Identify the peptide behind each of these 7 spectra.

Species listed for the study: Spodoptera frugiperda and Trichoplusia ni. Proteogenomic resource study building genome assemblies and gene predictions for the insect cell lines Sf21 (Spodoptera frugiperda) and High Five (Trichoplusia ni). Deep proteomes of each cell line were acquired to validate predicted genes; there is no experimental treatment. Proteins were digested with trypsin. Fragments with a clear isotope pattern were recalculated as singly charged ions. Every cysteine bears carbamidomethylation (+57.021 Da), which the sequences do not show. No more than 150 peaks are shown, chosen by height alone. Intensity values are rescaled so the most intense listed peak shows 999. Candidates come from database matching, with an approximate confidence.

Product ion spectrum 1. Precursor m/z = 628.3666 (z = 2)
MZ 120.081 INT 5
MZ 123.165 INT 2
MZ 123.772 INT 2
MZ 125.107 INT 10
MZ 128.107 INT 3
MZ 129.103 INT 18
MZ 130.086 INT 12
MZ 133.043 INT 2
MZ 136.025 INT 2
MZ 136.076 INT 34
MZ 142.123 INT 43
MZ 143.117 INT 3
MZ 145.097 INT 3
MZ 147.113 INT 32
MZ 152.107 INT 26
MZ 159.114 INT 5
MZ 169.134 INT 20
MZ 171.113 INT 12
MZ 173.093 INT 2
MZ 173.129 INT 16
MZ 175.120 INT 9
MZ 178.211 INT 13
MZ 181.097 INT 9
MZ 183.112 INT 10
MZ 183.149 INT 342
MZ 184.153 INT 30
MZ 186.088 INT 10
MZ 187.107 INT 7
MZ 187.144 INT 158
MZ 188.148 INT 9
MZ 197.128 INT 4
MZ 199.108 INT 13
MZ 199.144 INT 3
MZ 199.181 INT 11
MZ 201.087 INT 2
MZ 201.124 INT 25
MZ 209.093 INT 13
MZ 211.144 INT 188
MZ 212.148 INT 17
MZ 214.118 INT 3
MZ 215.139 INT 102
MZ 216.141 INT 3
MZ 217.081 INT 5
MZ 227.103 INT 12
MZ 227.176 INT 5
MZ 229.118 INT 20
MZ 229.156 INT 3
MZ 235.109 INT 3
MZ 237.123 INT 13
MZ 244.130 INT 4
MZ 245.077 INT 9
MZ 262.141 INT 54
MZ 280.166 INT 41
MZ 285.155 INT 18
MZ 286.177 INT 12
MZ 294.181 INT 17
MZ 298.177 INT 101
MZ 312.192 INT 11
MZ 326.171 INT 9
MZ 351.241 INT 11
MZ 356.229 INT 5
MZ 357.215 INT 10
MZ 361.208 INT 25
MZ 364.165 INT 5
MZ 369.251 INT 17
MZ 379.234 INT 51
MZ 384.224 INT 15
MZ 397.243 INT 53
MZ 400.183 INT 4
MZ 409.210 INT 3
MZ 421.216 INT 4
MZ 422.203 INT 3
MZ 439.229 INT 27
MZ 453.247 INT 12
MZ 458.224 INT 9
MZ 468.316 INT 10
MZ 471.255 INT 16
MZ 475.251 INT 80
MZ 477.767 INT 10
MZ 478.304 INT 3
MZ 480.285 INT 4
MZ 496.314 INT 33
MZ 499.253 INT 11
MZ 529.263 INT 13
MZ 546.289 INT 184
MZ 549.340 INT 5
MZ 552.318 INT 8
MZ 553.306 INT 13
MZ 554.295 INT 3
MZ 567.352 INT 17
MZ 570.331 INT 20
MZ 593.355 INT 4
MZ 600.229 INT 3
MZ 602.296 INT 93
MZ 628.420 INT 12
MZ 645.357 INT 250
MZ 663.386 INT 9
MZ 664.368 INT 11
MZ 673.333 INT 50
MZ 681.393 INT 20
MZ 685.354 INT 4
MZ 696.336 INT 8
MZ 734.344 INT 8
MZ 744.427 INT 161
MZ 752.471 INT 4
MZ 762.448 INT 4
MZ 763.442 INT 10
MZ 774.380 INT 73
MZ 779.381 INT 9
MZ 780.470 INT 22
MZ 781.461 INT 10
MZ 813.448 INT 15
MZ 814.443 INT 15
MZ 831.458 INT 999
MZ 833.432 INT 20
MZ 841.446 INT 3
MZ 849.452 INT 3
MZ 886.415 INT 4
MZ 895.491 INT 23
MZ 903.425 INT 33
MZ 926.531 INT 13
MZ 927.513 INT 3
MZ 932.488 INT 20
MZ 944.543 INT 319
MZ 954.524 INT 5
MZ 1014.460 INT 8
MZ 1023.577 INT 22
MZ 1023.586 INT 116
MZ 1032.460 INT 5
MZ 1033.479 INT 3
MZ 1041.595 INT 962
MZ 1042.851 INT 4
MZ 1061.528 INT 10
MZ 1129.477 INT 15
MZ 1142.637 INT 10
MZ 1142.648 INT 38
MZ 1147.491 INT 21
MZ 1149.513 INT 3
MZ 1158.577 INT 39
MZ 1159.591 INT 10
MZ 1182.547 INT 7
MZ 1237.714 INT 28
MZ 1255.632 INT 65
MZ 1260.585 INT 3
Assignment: LTPLSVVANVDK
Assignment confidence: almost certain
Modifications: none | Molecular formula: C56H98N14O18 | Calculated mass: 1254.7184 Da | Intensity explained: 79% | Cleavages seen: 11 of 11
Fragment ions:
147.113 y1
262.141 y2
361.208 y3
475.251 y4
546.289 y5
645.357 y6
744.427 y7
831.458 y8
944.543 y9
1041.595 y10
1142.648 y11
215.139 b2
312.192 b3
129.103 y1-H2O
130.086 y1-NH3
244.130 y2-H2O
458.224 y4-NH3
529.263 y5-NH3
813.448 y8-H2O
926.531 y9-H2O
927.513 y9-NH3
1023.586 y10-H2O
197.128 b2-H2O
294.181 b3-H2O
187.144 a2
143.117 internal VA-CO
159.114 internal SV-CO
171.113 internal VA
173.129 internal LS-CO
181.097 internal TP-H2O
183.112 internal LS-H2O
183.149 internal PL-CO
186.088 internal AN
187.107 internal SV
199.108 internal TP
199.144 internal VV
201.124 internal LS
211.144 internal PL
214.118 internal NV
280.166 internal PLS-H2O
285.155 internal VAN
286.177 internal SVV
298.177 internal PLS
357.215 internal SVVA
384.224 internal VVAN
397.243 internal PLSV
400.183 internal ANVD
496.314 internal PLSVV
567.352 internal PLSVVA
184.153 internal PL-CO isotope
188.148 a2 isotope
212.148 internal PL isotope
216.141 b2 isotope

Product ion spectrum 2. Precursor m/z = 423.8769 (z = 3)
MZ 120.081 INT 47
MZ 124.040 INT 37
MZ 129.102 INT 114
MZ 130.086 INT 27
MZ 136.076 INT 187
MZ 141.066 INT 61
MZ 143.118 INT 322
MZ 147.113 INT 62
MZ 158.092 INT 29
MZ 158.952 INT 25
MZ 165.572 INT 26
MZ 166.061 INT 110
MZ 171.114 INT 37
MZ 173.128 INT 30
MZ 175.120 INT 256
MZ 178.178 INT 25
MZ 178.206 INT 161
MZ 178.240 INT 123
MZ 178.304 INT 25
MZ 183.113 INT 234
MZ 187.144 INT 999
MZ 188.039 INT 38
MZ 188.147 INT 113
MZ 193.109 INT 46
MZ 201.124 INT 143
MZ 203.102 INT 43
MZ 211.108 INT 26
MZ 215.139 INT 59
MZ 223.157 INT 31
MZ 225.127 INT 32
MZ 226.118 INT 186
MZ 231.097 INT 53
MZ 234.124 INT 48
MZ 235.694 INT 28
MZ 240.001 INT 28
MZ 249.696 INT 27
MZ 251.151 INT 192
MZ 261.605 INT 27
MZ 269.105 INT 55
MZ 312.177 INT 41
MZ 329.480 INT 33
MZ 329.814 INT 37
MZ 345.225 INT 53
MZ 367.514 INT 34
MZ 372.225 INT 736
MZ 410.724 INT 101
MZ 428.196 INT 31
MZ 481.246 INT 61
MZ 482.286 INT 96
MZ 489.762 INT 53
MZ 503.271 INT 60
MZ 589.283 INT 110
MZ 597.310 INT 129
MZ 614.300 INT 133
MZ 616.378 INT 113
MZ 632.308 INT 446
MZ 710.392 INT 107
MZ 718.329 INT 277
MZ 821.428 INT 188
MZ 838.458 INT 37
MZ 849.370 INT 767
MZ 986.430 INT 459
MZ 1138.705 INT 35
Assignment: AVLHMENYHR
Assignment confidence: almost certain
Modifications: none | Molecular formula: C55H84N18O15S | Calculated mass: 1268.6084 Da | Intensity explained: 31% | Cleavages seen: 7 of 9
Fragment ions:
175.120 y1
312.177 y2
589.283 y4
718.329 y5
849.370 y6
986.430 y7
329.480 y7^3+
171.114 b2
158.092 y1-NH3
143.118 a2
136.076 imm Y
329.814 y7^3+ isotope

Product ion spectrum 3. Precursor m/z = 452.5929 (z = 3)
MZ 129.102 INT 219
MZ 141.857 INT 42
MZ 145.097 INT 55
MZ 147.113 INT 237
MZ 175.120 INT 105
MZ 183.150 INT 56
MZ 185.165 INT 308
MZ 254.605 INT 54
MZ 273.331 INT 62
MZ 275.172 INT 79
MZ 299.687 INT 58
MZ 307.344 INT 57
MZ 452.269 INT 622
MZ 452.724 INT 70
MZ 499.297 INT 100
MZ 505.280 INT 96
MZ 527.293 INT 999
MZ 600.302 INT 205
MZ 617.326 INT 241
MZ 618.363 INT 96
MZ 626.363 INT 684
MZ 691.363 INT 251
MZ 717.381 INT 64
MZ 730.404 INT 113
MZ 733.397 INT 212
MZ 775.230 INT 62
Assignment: IRQEVIQNVEK
Assignment confidence: highly likely
Modifications: none | Molecular formula: C58H102N18O19 | Calculated mass: 1354.7569 Da | Intensity explained: 54% | Cleavages seen: 4 of 10
Fragment ions:
147.113 y1
617.326 y5
730.404 y6
527.293 b4
626.363 b5
129.102 y1-H2O
600.302 y5-NH3
499.297 a4

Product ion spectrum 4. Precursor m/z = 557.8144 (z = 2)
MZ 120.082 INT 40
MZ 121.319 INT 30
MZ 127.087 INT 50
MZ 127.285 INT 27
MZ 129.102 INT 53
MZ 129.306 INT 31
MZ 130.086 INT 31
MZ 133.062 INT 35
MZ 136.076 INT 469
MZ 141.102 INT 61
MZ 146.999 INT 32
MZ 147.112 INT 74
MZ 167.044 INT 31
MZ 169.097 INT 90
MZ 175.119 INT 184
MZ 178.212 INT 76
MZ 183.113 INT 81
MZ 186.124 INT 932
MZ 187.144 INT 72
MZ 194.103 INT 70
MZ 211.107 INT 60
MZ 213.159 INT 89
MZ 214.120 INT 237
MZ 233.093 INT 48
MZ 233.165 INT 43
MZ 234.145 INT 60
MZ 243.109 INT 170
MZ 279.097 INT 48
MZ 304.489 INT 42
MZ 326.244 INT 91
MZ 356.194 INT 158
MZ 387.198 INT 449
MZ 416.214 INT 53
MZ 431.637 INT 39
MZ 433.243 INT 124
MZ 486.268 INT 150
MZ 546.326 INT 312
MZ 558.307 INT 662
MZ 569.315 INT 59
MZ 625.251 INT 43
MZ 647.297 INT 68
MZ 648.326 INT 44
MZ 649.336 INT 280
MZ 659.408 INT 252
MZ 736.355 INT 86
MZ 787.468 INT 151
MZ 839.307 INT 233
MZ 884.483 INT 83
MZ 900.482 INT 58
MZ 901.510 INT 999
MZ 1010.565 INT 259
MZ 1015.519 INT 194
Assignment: NVNQLLQASK
Assignment confidence: almost certain
Modifications: none | Molecular formula: C47H83N15O16 | Calculated mass: 1113.6142 Da | Intensity explained: 45% | Cleavages seen: 7 of 9
Fragment ions:
147.112 y1
234.145 y2
433.243 y4
546.326 y5
659.408 y6
787.468 y7
901.510 y8
214.120 b2
129.102 y1-H2O
130.086 y1-NH3
416.214 y4-NH3
884.483 y8-NH3
186.124 a2
243.109 internal NQ
356.194 internal NQL

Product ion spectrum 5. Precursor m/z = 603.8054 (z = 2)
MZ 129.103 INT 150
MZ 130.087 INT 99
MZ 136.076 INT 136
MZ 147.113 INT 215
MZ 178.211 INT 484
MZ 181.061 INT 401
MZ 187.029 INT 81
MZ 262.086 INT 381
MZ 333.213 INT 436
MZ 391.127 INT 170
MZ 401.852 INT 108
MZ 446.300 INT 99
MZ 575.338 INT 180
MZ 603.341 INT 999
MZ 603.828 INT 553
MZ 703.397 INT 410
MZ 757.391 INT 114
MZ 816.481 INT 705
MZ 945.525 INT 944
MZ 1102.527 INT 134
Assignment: NM(ox)ELQEISVK
Assignment confidence: almost certain
Modifications: oxidation on M2 | Molecular formula: C50H87N13O19S | Calculated mass: 1205.5962 Da | Intensity explained: 56% | Cleavages seen: 7 of 9
Fragment ions:
147.113 y1
333.213 y3
446.300 y4
575.338 y5
703.397 y6
816.481 y7
945.525 y8
262.086 b2
391.127 b3
129.103 y1-H2O
130.087 y1-NH3

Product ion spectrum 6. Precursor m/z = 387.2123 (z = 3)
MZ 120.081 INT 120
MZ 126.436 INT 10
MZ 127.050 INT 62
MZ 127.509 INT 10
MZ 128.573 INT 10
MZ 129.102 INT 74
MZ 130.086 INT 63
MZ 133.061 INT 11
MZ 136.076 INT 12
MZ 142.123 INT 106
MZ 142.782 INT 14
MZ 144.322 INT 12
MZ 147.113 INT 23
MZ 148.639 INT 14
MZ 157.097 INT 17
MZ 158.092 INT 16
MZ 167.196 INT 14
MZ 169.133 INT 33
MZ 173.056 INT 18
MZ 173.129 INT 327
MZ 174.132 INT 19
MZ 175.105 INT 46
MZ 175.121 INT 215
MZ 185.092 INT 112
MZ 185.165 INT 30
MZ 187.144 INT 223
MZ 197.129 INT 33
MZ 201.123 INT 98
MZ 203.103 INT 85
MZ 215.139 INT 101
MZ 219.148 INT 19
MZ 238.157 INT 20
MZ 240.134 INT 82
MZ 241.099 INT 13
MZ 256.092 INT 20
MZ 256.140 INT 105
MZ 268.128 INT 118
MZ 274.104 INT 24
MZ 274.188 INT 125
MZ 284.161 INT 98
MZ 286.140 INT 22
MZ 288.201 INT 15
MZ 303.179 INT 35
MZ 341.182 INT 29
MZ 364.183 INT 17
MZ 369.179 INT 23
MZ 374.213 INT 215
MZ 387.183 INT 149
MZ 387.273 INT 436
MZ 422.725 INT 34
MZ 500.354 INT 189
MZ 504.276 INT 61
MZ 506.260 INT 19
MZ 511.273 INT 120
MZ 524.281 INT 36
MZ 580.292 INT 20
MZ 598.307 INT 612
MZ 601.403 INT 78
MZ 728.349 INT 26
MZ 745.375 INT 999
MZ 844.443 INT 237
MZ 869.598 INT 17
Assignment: ITTVFSHAQR
Assignment confidence: almost certain
Modifications: none | Molecular formula: C51H82N16O15 | Calculated mass: 1158.6146 Da | Intensity explained: 63% | Cleavages seen: 8 of 9
Fragment ions:
175.121 y1
303.179 y2
374.213 y3
511.273 y4
256.140 y4^2+
598.307 y5
745.375 y6
844.443 y7
422.725 y7^2+
215.139 b2
158.092 y1-NH3
580.292 y5-H2O
728.349 y6-NH3
364.183 y6-H2O^2+
197.129 b2-H2O
187.144 a2
173.129 internal TV-CO
185.092 internal TT-H2O
201.123 internal TV
203.103 internal TT
120.081 imm F
174.132 internal TV-CO isotope

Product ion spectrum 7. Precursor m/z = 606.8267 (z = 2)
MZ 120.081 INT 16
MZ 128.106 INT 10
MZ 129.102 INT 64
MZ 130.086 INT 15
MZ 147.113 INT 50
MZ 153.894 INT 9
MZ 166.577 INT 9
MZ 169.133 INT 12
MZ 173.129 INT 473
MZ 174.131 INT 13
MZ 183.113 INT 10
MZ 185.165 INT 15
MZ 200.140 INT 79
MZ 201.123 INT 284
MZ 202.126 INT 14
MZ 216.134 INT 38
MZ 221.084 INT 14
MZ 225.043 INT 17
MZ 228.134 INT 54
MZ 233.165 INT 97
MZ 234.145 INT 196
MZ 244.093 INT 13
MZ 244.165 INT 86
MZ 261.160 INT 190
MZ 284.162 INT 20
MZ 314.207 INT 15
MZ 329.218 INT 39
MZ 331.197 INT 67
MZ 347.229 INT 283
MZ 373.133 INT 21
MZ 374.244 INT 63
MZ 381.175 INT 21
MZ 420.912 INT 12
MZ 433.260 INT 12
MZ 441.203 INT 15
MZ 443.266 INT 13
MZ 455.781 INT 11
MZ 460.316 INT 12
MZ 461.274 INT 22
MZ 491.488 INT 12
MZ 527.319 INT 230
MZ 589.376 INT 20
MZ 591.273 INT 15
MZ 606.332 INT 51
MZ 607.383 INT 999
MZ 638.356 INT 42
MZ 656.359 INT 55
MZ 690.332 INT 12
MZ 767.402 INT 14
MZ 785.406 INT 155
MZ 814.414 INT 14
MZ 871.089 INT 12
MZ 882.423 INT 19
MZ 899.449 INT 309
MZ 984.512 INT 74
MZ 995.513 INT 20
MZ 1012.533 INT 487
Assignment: TVLNEEPVSPK
Assignment confidence: almost certain
Modifications: none | Molecular formula: C53H89N13O19 | Calculated mass: 1211.6398 Da | Intensity explained: 53% | Cleavages seen: 8 of 10
Fragment ions:
147.113 y1
244.165 y2
331.197 y3
527.319 y5
656.359 y6
785.406 y7
899.449 y8
1012.533 y9
201.123 b2
314.207 b3
129.102 y1-H2O
130.086 y1-NH3
638.356 y6-H2O
882.423 y8-NH3
995.513 y9-NH3
183.113 b2-H2O
173.129 a2
200.140 internal LN-CO
228.134 internal LN
244.093 internal NE
284.162 internal PVS
373.133 internal NEE
174.131 a2 isotope
202.126 b2 isotope